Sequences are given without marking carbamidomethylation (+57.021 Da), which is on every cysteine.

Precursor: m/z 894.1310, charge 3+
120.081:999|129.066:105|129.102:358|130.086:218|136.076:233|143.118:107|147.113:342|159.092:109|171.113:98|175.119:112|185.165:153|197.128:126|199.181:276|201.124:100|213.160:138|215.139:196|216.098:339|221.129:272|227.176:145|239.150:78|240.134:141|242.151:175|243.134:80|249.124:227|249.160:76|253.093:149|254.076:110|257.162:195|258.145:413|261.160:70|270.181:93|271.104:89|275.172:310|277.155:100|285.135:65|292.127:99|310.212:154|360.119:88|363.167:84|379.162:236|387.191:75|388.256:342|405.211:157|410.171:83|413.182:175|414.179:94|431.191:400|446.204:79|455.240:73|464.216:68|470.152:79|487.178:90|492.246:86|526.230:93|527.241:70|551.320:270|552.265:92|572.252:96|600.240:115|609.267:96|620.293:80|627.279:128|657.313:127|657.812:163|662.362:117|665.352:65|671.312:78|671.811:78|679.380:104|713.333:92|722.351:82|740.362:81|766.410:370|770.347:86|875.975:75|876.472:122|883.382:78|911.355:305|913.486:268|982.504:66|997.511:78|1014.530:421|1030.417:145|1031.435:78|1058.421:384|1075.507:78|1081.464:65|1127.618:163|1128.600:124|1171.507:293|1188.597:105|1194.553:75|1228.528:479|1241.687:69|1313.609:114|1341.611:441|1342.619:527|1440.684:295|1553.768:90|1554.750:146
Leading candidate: FN(-17.03)DVGEEHFIGLVLITFSQYLQK, probability 0.70 or none of these, probability 0.30
Neutral mass: 2679.371 Da
Assigned peaks: 120.081: immonium F, 129.102: y1-H2O, 130.086: y1-NH3, 136.076: immonium Y, 143.118: internal IG-CO, 147.113: y1, 171.113: internal IG, 185.165: internal LV-CO, 197.128: internal IT-H2O, 199.181: internal LI-CO, 213.160: internal LV, 215.139: internal IT, 216.098: internal SQ, 221.129: internal TF-CO, 227.176: internal LI, 242.151: internal LQ, 249.124: internal TF, 249.160: internal YL-CO, 257.162: y2-H2O, 258.145: y2-NH3, 261.160: internal FI, 270.181: internal GLV, 275.172: y2, 277.155: internal YL, 285.135: internal HF, 292.127: internal QY, 360.119: b3, 363.167: internal FSQ, 379.162: internal SQY, 388.256: y3, 405.211: internal QYL, 414.179: internal EHF, 455.240: internal HFIG, 464.216: internal TFSQ, 492.246: internal SQYL, 526.230: internal FSQY, 551.320: y4, 671.312: b12++, 671.811: b12++ iso1, 679.380: y5, 766.410: y6, 911.355: b8, 913.486: y7, 997.511: y8-NH3, 1014.530: y8, 1058.421: b9, 1127.618: y9, 1171.507: b10, 1228.528: b11, 1341.611: b12, 1342.619: b12 iso1, 1440.684: b13, 1553.768: b14

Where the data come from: The peptides result from digestion with trypsin. Acquisition: HCD on Q Exactive.